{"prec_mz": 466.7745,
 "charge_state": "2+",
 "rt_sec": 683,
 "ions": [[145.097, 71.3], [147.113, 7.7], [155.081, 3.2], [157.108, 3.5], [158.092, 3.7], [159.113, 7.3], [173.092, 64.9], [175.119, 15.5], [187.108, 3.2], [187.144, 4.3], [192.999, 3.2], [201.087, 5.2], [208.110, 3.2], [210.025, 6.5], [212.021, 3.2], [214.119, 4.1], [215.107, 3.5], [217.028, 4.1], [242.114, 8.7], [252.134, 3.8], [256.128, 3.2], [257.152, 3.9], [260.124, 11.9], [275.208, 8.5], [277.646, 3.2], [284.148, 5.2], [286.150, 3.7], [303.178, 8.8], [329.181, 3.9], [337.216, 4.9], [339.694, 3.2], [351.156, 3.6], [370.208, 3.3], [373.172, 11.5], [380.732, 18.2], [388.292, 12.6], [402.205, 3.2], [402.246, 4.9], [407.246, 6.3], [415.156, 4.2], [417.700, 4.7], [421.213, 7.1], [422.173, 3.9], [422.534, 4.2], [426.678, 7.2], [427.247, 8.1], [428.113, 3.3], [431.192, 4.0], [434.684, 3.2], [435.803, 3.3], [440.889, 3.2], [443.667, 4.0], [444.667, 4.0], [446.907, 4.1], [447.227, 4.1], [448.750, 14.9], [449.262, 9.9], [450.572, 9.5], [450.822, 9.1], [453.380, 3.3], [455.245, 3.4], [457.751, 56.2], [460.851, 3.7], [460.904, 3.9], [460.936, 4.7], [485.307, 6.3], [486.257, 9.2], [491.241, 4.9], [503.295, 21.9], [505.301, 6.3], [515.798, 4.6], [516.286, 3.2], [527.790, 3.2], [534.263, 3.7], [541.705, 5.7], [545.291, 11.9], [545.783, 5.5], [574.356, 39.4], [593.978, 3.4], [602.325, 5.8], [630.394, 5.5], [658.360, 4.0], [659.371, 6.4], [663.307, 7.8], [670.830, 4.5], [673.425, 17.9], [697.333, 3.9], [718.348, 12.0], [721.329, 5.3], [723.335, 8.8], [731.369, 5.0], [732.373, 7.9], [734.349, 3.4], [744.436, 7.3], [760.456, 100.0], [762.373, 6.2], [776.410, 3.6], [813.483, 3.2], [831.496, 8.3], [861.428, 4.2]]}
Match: TASVADIKK
Confidence: 0.99
Mods: none
Molecular formula: C40H73N11O14
Theoretical neutral mass: 931.5338 Da
Mass error: +0.6 ppm
From protein: DnaJ family chaperone, putative (TGME49_311240, A0A125YKU4)
Protein's organism: Toxoplasma gondii
Precursor neutral mass: 931.534 Da
Order taken from the database: A5-D6
Peak annotations: a2 = 145.097; y1 = 147.113; b2-H2O = 155.081; SV-CO internal = 159.113; b2 = 173.092; SV internal = 187.108; b3-H2O = 242.114; b3 = 260.124; y2 = 275.208; ASVA internal = 329.181; y6++ = 337.216; SVAD internal = 373.172; y7++ = 380.732; y3 = 388.292; y8-H2O++ = 407.246; y4-H2O = 485.307; y5 = 574.356; y6 = 673.425; y7 = 760.456; y8-H2O = 813.483; y8 = 831.496

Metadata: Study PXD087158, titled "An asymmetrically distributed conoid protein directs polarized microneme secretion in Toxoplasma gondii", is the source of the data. Sample source (organism): Toxoplasma gondii ME49. Experimental condition: extract: streptavidin enrichment of biotinylated proteins, in-gel tryptic digest. Digest: trypsin.